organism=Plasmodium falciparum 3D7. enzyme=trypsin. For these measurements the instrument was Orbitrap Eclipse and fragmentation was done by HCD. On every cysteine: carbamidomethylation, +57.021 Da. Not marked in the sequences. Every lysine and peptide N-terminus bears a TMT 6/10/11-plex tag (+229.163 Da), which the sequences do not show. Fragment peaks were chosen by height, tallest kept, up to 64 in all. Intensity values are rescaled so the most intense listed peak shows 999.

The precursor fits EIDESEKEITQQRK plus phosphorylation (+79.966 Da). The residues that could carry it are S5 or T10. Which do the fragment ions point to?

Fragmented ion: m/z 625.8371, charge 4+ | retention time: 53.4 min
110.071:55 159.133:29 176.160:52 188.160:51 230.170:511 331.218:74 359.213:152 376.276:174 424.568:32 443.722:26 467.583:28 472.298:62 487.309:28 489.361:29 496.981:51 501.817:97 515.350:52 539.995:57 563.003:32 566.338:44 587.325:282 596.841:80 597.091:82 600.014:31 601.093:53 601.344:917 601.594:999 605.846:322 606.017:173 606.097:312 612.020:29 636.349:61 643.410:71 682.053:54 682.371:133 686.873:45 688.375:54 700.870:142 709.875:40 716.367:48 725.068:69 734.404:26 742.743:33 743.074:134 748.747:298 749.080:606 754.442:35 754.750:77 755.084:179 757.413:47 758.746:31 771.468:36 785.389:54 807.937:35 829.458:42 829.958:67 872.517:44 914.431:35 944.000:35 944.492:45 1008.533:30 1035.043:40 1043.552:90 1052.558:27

Judged by y8^3 at 496.981, y6^2 at 501.817 and y9^3 at 539.995, the fit is to S5 and not to T10. Result: site S5, EIDES[Phospho]EKEITQQRK.

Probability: 99%
What each peak is: 230.170 is whole tag | 331.218 is a1 | 359.213 is b1 | 376.276 is y1 | 472.298 is b2 | 496.981 is y8^3 | 501.817 is y6^2 | 515.350 is y2-NH3 | 539.995 is y9^3 | 566.338 is y7^2 | 587.325 is b3 | 601.344 is prec-H3PO4^4 | 601.594 is prec-H3PO4^4 isotope | 636.349 is b7-H3PO4^2 | 643.410 is y3-NH3 | 688.375 is a4 | 700.870 is b8-H3PO4^2 | 716.367 is b4 | 757.413 is b9-H3PO4^2 | 771.468 is y4-NH3 | 785.389 is b5-H3PO4 | 807.937 is b10-H3PO4^2 | 872.517 is y5-NH3 | 914.431 is b6-H3PO4